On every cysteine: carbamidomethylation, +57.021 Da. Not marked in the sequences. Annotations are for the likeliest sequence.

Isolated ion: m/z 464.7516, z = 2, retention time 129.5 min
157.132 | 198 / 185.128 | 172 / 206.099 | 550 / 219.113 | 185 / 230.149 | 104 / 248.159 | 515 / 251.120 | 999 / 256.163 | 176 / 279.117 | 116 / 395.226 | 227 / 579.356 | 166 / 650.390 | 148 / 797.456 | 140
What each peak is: 248.159 = y2 | 395.226 = y3 | 579.356 = y5 | 650.390 = y6 | 797.456 = y7 | 279.117 = b2 | 230.149 = y2-18 | 251.120 = a2 | 157.132 = int. AI-28 | 185.128 = int. AI | 219.113 = int. FA
ID: MFAIAFTK
Estimated probability: 0.99
Modified residues: none
Chemical formula: C45H69N9O10S
Mass error: -0.2 ppm
Share of listed intensity explained: 80%
Residues whose order the peaks leave open: I4-A5, T7-K8

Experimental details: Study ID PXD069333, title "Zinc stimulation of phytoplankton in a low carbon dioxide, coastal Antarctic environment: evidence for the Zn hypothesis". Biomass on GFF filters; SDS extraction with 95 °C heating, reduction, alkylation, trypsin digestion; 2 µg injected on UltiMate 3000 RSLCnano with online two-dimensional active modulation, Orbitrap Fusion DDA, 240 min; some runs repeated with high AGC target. Experimental condition: organism: marine phytoplankton community (marine metagenome); material: seawater particulate biomass on GFF filter; setting: coastal Antarctic surface ocean, shipboard incubation. The digesting enzyme was trypsin. Acquired on Orbitrap Fusion.